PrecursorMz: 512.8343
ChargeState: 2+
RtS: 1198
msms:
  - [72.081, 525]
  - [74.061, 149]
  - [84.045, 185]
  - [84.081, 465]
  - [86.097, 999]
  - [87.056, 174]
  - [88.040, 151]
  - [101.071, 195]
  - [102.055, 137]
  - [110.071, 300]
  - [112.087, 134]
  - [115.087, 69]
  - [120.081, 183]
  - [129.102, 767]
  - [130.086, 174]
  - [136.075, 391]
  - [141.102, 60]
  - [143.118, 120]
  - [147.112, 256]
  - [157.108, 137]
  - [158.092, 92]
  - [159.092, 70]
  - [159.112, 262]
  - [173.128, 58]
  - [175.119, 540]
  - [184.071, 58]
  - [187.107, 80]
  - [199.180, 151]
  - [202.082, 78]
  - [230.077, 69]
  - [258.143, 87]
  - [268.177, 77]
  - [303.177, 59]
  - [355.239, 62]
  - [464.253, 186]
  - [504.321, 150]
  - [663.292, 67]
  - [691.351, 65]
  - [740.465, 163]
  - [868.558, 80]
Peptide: RKPELILR (90%)
Modified residues: none | Elemental formula: C46H85N15O11 | Share of listed intensity explained: 39% | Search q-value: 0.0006 | Residues the ladder does not order: P3-L7
Peak annotations:
Imm-E-18: 84.045
Imm-K-17: 84.081
Imm-L/I: 86.097
Imm-E: 102.055
Imm-R-17: 112.087
y1-18: 157.108
y1-17: 158.092
y1: 175.119
b2-17: 268.177
p-17^2: 504.321
y6: 740.465
y7: 868.558

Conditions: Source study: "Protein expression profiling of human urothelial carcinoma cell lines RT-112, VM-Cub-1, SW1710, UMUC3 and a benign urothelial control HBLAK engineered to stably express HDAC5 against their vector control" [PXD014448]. Biological source: Homo sapiens. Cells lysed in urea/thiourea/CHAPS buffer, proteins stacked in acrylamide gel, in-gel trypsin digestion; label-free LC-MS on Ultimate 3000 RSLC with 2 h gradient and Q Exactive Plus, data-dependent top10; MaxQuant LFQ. Recorded for this sample: strain: VM-CUB-1; material: cultured cells; genotype: empty vector control; health: urothelial carcinoma; medium: DMEM GlutaMAX with 10% fetal calf serum. The proteins underwent trypsin digestion. MS/MS fragmentation: HCD.